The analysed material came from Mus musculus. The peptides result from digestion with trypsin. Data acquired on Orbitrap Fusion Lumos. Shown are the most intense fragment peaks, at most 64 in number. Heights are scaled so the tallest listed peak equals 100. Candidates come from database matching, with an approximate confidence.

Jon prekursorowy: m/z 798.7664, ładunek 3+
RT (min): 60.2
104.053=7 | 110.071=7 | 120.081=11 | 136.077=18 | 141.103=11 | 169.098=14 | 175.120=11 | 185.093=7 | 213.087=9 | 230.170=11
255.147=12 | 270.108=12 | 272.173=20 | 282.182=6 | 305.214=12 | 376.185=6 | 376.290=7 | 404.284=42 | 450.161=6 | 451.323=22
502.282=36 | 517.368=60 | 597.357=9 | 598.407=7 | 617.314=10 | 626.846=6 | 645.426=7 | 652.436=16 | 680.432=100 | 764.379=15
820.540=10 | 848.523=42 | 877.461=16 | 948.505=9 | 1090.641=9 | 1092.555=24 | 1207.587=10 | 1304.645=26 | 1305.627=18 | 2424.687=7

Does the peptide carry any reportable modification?
Yes. To report: a TMTpro tag on the N-terminus.

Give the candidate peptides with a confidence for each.
[TMTpro]-VLYPALEPDGSALFDMVPR [firm]

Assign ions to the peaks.
104.05 [imm. M] | 120.08 [imm. F] | 136.08 [imm. Y] | 141.10 [int(PA-CO)] | 169.10 [int(PA)] | 175.12 [y1] | 185.09 [int(PD-CO)] | 213.09 [int(PD)] | 255.15 [y2-NH3] | 270.11 [int(PDG)] | 272.17 [y2] | 282.18 [int(PAL)] | 305.21 [tag ion] | 376.19 [int(LFD)] | 376.29 [a1] | 404.28 [b1] | 502.28 [y4] | 517.37 [b2] | 617.31 [y5] | 652.44 [a3] | 680.43 [b3] | 764.38 [y6] | 848.52 [b5] | 877.46 [y7] | 948.51 [y8] | 1090.64 [b7] | 1092.56 [y10] | 1207.59 [y11] | 1304.65 [y12]